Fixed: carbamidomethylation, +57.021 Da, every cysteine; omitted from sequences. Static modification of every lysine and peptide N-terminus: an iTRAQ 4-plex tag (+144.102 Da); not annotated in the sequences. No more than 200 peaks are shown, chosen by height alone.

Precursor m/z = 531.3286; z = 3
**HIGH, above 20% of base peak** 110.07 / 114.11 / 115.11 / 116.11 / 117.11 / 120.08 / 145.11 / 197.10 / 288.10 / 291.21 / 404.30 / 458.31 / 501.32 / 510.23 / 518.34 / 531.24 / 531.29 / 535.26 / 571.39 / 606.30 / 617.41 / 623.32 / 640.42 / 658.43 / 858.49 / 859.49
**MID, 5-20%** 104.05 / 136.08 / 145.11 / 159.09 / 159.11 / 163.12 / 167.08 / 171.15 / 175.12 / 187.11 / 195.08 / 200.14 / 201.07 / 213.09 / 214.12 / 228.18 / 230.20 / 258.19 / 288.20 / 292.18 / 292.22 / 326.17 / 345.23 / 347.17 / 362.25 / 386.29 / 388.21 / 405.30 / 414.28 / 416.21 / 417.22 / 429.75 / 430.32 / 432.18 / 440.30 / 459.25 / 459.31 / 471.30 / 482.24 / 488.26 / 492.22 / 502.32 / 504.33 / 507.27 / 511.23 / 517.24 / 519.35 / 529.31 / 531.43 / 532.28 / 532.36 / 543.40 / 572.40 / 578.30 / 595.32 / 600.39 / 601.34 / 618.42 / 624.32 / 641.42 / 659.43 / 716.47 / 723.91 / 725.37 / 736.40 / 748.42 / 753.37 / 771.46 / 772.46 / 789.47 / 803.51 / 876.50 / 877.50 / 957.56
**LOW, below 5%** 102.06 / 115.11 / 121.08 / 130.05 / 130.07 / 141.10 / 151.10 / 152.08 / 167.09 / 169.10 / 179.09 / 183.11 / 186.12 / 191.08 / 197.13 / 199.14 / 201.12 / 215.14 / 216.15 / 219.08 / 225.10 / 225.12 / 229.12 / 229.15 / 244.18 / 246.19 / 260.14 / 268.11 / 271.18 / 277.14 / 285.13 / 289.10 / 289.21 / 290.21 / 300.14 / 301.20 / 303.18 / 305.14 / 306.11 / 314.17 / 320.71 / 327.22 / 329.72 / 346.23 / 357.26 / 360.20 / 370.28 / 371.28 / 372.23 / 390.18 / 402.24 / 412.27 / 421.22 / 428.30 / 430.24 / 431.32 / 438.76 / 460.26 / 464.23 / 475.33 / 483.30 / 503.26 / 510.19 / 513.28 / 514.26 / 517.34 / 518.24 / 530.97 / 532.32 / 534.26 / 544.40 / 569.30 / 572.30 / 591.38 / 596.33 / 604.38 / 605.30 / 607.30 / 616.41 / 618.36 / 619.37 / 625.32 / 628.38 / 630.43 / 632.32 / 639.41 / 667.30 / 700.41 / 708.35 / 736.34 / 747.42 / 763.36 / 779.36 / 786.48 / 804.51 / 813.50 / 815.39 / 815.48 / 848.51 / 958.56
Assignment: ISIISMSVVNLK
Posterior probability: 99%
Modified residues: only the fixed ones; Molecular formula: C66[13C]6H130N16[15N]2O19S; Theoretical neutral mass: 1590.9622 Da; Precursor mass error: +1.1 ppm; Explained intensity: 56%; Cleavages seen: 11 of 11; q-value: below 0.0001; Source protein: Peroxisomal acyl-coenzyme A oxidase 3 (Acox3, Q9EPL9); Organism: Mus musculus
Fragment assignments: 291.21 (y1) | 404.30 (y2) | 518.34 (y3) | 617.41 (y4) | 716.47 (y5) | 803.51 (y6) | 258.19 (b1) | 345.23 (b2) | 458.31 (b3) | 571.39 (b4) | 658.43 (b5) | 789.47 (b6) | 876.50 (b7) | 386.29 (y2-H2O) | 501.32 (y3-NH3) | 600.39 (y4-NH3) | 786.48 (y6-NH3) | 327.22 (b2-H2O) | 440.30 (b3-H2O) | 640.42 (b5-H2O) | 771.46 (b6-H2O) | 858.49 (b7-H2O) | 957.56 (b8-H2O) | 230.20 (a1) | 430.32 (a3) | 543.40 (a4) | 630.43 (a5) | 848.51 (a7) | 159.11 (int. SV-CO) | 169.10 (int. SV-H2O) | 171.15 (int. VV-CO) | 183.11 (int. SI-H2O) | 186.12 (int. VN-CO) | 187.11 (int. SV) | 191.08 (int. SM-CO) | 199.14 (int. VV) | 201.07 (int. SM-H2O) | 201.12 (int. SI) | 214.12 (int. VN) | 219.08 (int. SM) | 288.10 (int. SMS-H2O) | 306.11 (int. SMS) | 417.22 (int. MSVV) | 104.05 (M immonium) | 145.11 (cleaved tag) | 114.11 (reporter ion) | 115.11 (reporter ion) | 115.11 (reporter ion) | 116.11 (reporter ion) | 117.11 (reporter ion) | 289.10 (int. SMS-H2O isotope) | 292.22 (y1 isotope) | 346.23 (b2 isotope) | 405.30 (y2 isotope) | 431.32 (a3 isotope) | 459.31 (b3 isotope) | 502.32 (y3-NH3 isotope) | 519.35 (y3 isotope) | 544.40 (a4 isotope) | 572.40 (b4 isotope) | 618.42 (y4 isotope) | 641.42 (b5-H2O isotope) | 659.43 (b5 isotope) | 772.46 (b6-H2O isotope) | 804.51 (y6 isotope) | 859.49 (b7-H2O isotope) | 877.50 (b7 isotope) | 958.56 (b8-H2O isotope)

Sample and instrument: Sampled organism(s): Mus musculus. Recorded for this sample: material: sperm; itraq mix: Cmtm4 knockout and wild type. Peptides were generated by digestion with trypsin. Spectra were acquired on Q Exactive.